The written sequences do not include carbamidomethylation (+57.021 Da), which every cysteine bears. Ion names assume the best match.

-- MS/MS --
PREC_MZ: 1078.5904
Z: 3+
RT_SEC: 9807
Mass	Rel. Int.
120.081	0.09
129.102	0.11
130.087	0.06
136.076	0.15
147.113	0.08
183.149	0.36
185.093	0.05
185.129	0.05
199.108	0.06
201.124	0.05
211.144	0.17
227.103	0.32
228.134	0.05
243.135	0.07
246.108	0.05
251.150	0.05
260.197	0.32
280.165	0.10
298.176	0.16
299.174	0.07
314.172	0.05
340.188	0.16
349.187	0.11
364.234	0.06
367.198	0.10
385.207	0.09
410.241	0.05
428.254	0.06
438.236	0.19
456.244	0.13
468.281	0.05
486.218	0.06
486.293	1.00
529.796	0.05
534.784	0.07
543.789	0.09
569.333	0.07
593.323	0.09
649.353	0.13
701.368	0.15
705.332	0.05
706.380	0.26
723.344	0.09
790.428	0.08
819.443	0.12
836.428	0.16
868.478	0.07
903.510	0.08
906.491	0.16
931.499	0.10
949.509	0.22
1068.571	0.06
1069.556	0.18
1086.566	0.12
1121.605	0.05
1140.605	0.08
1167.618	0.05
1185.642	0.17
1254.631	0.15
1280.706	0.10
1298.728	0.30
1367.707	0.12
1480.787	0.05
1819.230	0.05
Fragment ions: 147.113 -> y1 +K, 260.197 -> y2 +I, 486.293 -> y4 +PE, 649.353 -> y5 +Y, 706.380 -> y6 +G, 410.241 -> y7^2 +L, 906.491 -> y8 +S, 1069.556 -> y9 +Y, 1140.605 -> y10 +A, 1254.631 -> y11 +N, 1367.707 -> y12 +I, 1480.787 -> y13 +I, 723.344 -> b7, 836.428 -> b8 +L, 949.509 -> b9 +I, 1086.566 -> b10 +H, 543.789 -> b10^2, 1185.642 -> b11 +V, 593.323 -> b11^2, 1298.728 -> b12 +L, 129.102 -> y1-H2O, 130.087 -> y1-NH3, 468.281 -> y4-H2O, 705.332 -> b7-H2O, 931.499 -> b9-H2O, 1068.571 -> b10-H2O, 534.784 -> b10-H2O^2, 1167.618 -> b11-H2O, 1280.706 -> b12-H2O, 868.478 -> b17-H2O^2, 183.149 -> internal LP-CO, 185.129 -> internal AI, 199.108 -> internal PE-CO, 201.124 -> internal IS, 211.144 -> internal LP, 227.103 -> internal PE, 228.134 -> internal NL, 243.135 -> internal EI, 246.108 -> internal SSA, 251.150 -> internal LH, 280.165 -> internal PIS-H2O, 298.176 -> internal PIS, 299.174 -> internal ANL, 340.188 -> internal PEI, 364.234 -> internal LHL, 385.207 -> internal PISS, 456.244 -> internal PISSA, 569.333 -> internal PISSAI, 136.076 -> immonium Y
Candidate: ETGANLHLIHVLPISSAIINAYSLGYPEIK
Conf.: high
PTMs: none | Monoisotopic mass: 3232.7496 Da | Error: -0.1 ppm | Matched intensity: 84% | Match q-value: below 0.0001 | Protein match: Universal stress protein (uspG2, B4EX86) | Residues the ladder does not order: E1-H7, P13-A17, P27-E28

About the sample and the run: Species listed for the study: Candida albicans and Proteus mirabilis HI4320. Experimental condition: strain: HI4320; medium: KBM cell culture medium; treatment: none (unconditioned medium); time: 5 h. Enzymatic digestion was performed using trypsin. Measurements were performed with Q Exactive HF as the instrument.